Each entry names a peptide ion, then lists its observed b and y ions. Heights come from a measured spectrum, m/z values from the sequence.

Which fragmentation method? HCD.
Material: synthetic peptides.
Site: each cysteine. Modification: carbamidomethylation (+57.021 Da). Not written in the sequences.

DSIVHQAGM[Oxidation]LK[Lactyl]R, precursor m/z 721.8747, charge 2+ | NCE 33
175.119	42	y1+
203.066	18	b2+
316.150	72	b3+
375.235	9	y2+
415.219	15	b4+
488.319	9	y3+
514.769	100	y8++
552.278	44	b5+
564.303	32	y9++
664.361	5	y11++
680.336	39	b6+
692.376	32	y5+
751.373	20	b7+
763.413	73	y6+
808.395	7	b8+
891.472	96	y7+
955.430	6	b9+
1028.531	89	y8+
1068.514	5	b10+
1127.599	23	y9+

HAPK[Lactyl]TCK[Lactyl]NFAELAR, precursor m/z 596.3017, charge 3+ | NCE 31
175.119	100	y1+
209.103	28	b2+
246.156	11	y2+
253.640	3	b4++
304.164	3	b5++
306.156	17	b3+
359.240	12	y3+
488.283	38	y4+
506.272	10	b4+
559.320	52	y5+
590.793	9	y9++
607.320	22	b5+
706.388	40	y6+
789.901	4	y12++
820.431	28	y7+
1020.547	3	y8+

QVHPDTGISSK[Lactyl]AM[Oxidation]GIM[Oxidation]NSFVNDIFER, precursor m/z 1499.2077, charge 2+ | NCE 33
175.119	38	y1+
365.193	100	b3+
451.230	16	y3+
564.314	64	y4+
679.341	21	y5+
793.384	27	y6+

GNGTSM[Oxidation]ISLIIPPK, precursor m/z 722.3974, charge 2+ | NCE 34
147.113	12	y1+
172.072	5	b2+
229.093	2	b3+
244.166	21	y2+
341.218	100	y3+
454.302	7	y4+
680.471	2	y6+
767.503	7	y7+
877.408	2	b9+
880.587	5	y8+
1027.622	3	y9+
1114.654	3	y10+

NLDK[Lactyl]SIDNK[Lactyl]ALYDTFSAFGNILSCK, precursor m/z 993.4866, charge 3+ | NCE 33
147.113	76	y1+
228.134	89	b2+
343.161	44	b3+
507.259	100	y4+
586.793	38	b9++
630.309	29	b5+
1096.546	26	y10+
1172.579	96	b9+
1243.616	67	y11+
1356.701	36	b11+

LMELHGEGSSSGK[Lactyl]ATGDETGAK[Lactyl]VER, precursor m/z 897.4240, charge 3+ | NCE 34
175.119	42	y1+
245.132	14	b2+
304.162	27	y2+
374.174	14	b3+
403.230	20	y3+
603.346	24	y4+
624.317	18	b5+
674.383	17	y5+
681.339	8	b6+
731.405	88	y6+
810.381	18	b7+
832.452	69	y7+
867.403	14	b8+
954.435	10	b9+
961.495	54	y8+
1076.522	43	y9+
1133.543	100	y10+
1185.521	19	b12+
1234.591	87	y11+
1305.628	56	y12+
1385.637	26	b13+
1456.674	15	b14+

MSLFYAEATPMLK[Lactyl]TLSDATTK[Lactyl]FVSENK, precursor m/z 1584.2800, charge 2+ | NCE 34
219.080	15	b2+
261.156	47	y2+
332.164	42	b3+
390.198	21	y3+
477.230	100	y4+
479.232	19	b4+
576.299	31	y5+
713.333	19	b6+
723.367	61	y6+
923.483	44	y7+
1024.531	45	y8+
1125.579	35	y9+
1196.616	69	y10+
1311.643	25	y11+
1398.675	43	y12+
1511.759	27	y13+
1612.807	45	y14+
1812.923	15	y15+

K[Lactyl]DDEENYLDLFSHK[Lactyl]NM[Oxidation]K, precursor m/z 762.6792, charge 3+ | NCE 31
147.113	100	y1+
294.148	23	y2+
316.150	92	b2+
345.135	10	b5++
373.187	44	y5++
402.156	5	b6++
408.191	35	y3+
416.703	15	y6++
431.177	78	b3+
483.688	4	b7++
490.237	9	y7++
546.779	16	y8++
560.220	20	b4+
604.292	15	y9++
608.307	22	y4+
654.286	1	b10++
660.834	19	y10++
689.262	18	b5+
742.366	8	y11++
745.366	33	y5+
771.336	3	b12++
803.305	21	b6+
832.398	50	y6+
863.909	12	y13++
928.430	20	y14++
966.369	33	b7+
979.467	33	y7+
985.944	33	y15++
1043.457	43	y16++
1092.551	32	y8+
1194.480	21	b9+
1207.578	33	y9+
1320.662	20	y10+
1597.768	2	y12+
1678.723	2	b13+

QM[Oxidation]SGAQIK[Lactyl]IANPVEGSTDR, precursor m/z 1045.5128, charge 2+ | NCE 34
175.119	40	y1+
276.101	10	b2+
491.192	10	b5+
535.247	45	y5+
664.290	13	y6+
860.411	72	y8+
974.454	46	y9+
1045.491	100	y10+
1158.575	69	y11+
1358.691	81	y12+
1471.775	42	y13+
1599.834	15	y14+

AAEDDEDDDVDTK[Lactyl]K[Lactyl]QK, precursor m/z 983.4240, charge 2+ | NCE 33
143.081	39	b2+
147.113	18	y1+
272.124	24	b3+
275.171	20	y2+
387.151	24	b4+
475.287	100	y3+
675.404	37	y4+
776.451	66	y5+
891.478	93	y6+
990.547	24	y7+
1105.573	30	y8+
1220.600	20	y9+
1335.627	37	y10+
1464.670	10	y11+
1694.724	13	y13+

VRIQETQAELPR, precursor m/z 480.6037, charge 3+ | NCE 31
136.589	4	y2++
175.119	59	y1+
193.132	1	y3++
256.177	11	b2+
257.653	1	y4++
272.172	41	y2+
293.171	10	y5++
313.685	3	b5++
364.208	22	b6++
369.261	8	b3+
385.256	32	y3+
463.756	1	b8++
497.319	31	b4+
514.298	47	y4+
584.820	2	b10++
585.336	100	y5+
626.362	37	b5+
713.394	30	y6+
727.410	19	b6+
814.442	8	y7+
855.468	10	b7+
926.505	2	b8+
943.484	1	y8+
1055.548	2	b9+

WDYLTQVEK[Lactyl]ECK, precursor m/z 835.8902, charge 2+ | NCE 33
147.113	11	y1+
302.114	100	b2+
465.177	43	b3+
578.261	4	b4+
618.301	1	b9++
679.309	2	b5+
762.837	4	b11++
807.367	1	b6+
906.436	1	b7+
1524.667	2	b11+